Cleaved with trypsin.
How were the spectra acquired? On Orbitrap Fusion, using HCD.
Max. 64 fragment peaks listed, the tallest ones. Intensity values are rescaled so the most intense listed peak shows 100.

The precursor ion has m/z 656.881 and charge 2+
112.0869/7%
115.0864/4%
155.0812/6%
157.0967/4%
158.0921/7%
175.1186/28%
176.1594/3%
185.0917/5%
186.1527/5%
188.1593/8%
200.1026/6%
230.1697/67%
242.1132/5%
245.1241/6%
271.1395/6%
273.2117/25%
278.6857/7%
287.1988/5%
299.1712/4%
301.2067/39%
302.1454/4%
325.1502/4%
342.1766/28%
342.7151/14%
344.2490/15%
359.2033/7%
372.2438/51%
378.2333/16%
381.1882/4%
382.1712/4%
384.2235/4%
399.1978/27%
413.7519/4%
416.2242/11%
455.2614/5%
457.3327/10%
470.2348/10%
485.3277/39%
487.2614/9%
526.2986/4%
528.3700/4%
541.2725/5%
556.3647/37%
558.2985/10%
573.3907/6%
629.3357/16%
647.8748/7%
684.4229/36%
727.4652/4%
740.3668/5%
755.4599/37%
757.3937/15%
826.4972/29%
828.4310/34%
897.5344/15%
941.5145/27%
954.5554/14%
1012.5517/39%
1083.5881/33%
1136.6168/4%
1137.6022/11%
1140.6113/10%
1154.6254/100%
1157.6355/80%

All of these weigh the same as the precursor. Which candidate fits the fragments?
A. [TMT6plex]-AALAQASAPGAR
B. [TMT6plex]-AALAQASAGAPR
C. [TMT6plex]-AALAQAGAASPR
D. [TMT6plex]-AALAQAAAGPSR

The answer is D. Per candidate, the matched b and y ions number 13 for A, 13 for B, 15 for C and 19 for D.

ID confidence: very high, 99%
Peaks accounted for: {"175.1186": "y1+", "359.2033": "y3+", "416.2242": "y4+", "487.2614": "y5+", "558.2985": "y6+", "629.3357": "y7+", "757.3937": "y8+", "828.4310": "y9+", "941.5145": "y10+", "1012.5517": "y11+", "301.2067": "b1+", "372.2438": "b2+", "485.3277": "b3+", "556.3647": "b4+", "684.4229": "b5+", "755.4599": "b6+", "826.4972": "b7+", "897.5344": "b8+", "954.5554": "b9+", "158.0921": "y1-NH3+", "245.1241": "y2-NH3+", "342.1766": "y3-NH3+", "399.1978": "y4-NH3+", "470.2348": "y5-NH3+", "541.2725": "y6-NH3+", "271.1395": "y6-NH3++", "740.3668": "y8-NH3+", "273.2117": "a1+", "344.2490": "a2+", "457.3327": "a3+", "528.3700": "a4+", "727.4652": "a6+", "647.8748": "precursor-H2O++", "155.0812": "internal-GP", "157.0967": "internal-PS-CO", "185.0917": "internal-PS", "200.1026": "internal-AQ", "242.1132": "internal-GPS", "384.2235": "internal-ALAQ", "112.0869": "R-NH3 immonium", "230.1697": "cleaved tag"}